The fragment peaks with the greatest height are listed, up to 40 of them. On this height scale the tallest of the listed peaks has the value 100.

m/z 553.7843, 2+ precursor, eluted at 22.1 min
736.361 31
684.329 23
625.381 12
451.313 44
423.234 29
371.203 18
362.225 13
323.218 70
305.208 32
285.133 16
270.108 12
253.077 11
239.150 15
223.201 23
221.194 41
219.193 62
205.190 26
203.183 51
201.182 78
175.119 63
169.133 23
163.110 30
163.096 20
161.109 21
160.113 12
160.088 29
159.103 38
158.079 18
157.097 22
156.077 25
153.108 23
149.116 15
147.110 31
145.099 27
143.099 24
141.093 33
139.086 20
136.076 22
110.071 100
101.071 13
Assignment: VRDPTDFTR (long shot, 35%)
Marked peaks: [(175.119, "y1"), (423.234, "y3"), (736.361, "y6"), (371.203, "b3"), (684.329, "b6"), (239.150, "b2-NH3")]

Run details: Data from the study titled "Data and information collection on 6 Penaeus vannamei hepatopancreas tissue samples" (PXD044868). Origin (species): Penaeus vannamei. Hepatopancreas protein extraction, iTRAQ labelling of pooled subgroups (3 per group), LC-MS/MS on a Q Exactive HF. Conditions of this sample: material: hepatopancreas; treatment: white spot syndrome virus infection; time: 12 h post infection. Proteins were proteolysed with trypsin. MS instrument: Q Exactive HF.